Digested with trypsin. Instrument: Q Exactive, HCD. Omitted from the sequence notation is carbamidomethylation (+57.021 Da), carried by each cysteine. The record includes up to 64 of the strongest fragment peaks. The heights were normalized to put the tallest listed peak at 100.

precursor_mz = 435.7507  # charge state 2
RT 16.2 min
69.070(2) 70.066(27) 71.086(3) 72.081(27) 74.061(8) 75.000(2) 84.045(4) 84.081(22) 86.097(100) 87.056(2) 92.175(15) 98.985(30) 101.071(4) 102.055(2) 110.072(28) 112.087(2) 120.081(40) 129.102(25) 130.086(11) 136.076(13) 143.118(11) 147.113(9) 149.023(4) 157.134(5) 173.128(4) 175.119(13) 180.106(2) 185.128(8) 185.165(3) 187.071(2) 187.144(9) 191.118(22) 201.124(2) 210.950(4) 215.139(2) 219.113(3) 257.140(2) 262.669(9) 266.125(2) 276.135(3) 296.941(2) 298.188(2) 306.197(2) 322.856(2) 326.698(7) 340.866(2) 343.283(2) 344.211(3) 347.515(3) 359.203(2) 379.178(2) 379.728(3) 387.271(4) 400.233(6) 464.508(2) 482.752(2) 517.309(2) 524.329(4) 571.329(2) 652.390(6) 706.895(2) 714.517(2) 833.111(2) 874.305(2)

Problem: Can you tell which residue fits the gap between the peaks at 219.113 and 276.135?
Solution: Delta = 57.022; match: glycine (G) (residue mass 57.021).

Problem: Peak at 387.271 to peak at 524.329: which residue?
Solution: The observed gap, 137.058, agrees with the residue mass of histidine (H), 137.059.

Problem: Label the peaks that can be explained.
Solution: immonium L/I (86.097) | immonium F (120.081) | immonium H (110.072) | immonium V (72.081) | a2 (191.118) | y1 (175.119) | y4²⁺ (262.669) | y6²⁺ (326.698) | y7²⁺ (400.233) | y6 (652.390) | y3 (387.271) | y4 (524.329) | b2 (219.113) | b3 (276.135) | y5²⁺ (298.188) | immonium R-NH3 (112.087) | internal GAH (266.125)

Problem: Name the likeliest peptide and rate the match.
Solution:
1) AFGAHLVR | near certain, 99%

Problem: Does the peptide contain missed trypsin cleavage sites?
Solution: No.

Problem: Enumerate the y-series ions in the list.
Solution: y1, y3, y4, y5, y6 and y7.

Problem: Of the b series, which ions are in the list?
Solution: b2 and b3.